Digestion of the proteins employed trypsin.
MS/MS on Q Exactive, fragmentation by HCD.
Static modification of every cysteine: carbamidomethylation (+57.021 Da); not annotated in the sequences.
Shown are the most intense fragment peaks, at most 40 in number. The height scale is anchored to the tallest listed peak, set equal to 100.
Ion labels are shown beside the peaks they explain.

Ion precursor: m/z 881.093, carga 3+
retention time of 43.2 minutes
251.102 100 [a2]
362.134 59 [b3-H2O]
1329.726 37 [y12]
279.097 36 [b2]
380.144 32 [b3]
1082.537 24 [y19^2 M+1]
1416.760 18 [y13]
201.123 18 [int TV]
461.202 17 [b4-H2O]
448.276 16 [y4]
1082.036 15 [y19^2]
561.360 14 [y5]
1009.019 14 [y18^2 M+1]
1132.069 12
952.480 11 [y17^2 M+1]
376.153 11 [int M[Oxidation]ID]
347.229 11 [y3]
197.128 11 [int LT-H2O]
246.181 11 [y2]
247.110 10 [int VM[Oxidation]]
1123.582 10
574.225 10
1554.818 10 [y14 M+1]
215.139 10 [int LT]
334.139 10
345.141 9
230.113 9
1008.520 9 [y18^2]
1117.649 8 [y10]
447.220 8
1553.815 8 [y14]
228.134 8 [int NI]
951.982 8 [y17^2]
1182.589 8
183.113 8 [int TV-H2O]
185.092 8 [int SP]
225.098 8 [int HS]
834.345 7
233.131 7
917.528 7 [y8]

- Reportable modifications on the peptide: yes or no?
  Yes, the peptide is modified: oxidation on M5.

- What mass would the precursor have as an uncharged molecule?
  Subtract 1.00728 from the m/z and multiply the result by 3: 2640.257 Da.

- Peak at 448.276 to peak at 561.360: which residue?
  Observed difference: 113.084. Matching residue: leucine or isoleucine (L/I). Residue mass: 113.084.

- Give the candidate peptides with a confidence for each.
  1) DYTVM[Oxidation]IDYAHSPDSLENILTTVK	very strong

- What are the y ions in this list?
  y2, y3, y4, y5, y8, y10, y12, y13, y14, y17, y18 and y19.

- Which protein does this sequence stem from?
  UDP-N-acetylmuramoyl-L-alanyl-D-glutamate--2,6-diaminopimelate ligase (murE, A3DE31, Acetivibrio thermocellus), residues 336 to 358.

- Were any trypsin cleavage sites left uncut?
  None were missed.